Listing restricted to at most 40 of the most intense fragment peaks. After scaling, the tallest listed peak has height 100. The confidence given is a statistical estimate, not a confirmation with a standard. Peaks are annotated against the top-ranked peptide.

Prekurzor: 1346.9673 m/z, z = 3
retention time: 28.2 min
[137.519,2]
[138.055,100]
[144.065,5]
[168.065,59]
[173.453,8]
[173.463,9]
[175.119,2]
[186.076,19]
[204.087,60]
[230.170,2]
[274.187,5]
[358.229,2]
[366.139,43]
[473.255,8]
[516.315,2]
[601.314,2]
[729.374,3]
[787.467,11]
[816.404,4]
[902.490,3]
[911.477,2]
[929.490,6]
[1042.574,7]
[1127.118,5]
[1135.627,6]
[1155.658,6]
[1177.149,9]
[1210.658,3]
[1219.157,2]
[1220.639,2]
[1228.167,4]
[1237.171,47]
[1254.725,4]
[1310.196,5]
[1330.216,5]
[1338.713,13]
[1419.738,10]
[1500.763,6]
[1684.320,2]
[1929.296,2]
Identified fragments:
175.12  y1
274.19  y2
516.32  y4
787.47  y7
902.49  y8
358.23  b1
473.26  b2
601.31  b3
729.37  b4
816.40  b5
929.49  b6
1042.57  b7
1155.66  b8
1254.73  b9
911.48  b6-H2O
138.06  ox HexNAc fragment
144.07  ox HexNAc fragment
168.07  ox HexNAc-2H2O
186.08  ox HexNAc-H2O
204.09  ox HexNAc
366.14  ox HexHexNAc
1135.63  Y0^2
1237.17  Y1^2
1310.20  Y1+Fuc^2
1338.71  Y2^2
1419.74  Y3^2
1500.76  Y4^2
230.17  tag ion
Call: [TMT6plex]-QDQQSIILVN[Glycan:HexNAc4Hex5Fuc1]DSAILEVR, probability 0.90
Modified residues: a TMT 6/10/11-plex tag on the N-terminus and an N-glycan of composition HexNAc4Hex5Fuc1 on N10
Molecular formula: C163[13C]4H281N30[15N]O82
Calculated mass: 4037.8876 Da
Explained intensity: 89%
Backbone bonds with an ion: 14 of 17
Observed mass: 4037.880 Da

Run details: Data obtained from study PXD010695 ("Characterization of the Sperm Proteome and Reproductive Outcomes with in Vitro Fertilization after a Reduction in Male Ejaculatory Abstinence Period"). The specimen is from Homo sapiens. Sample details: material: sperm from semen; clinical group: normal. The digestion used trypsin. MS instrument: Orbitrap Fusion | fragmentation: HCD.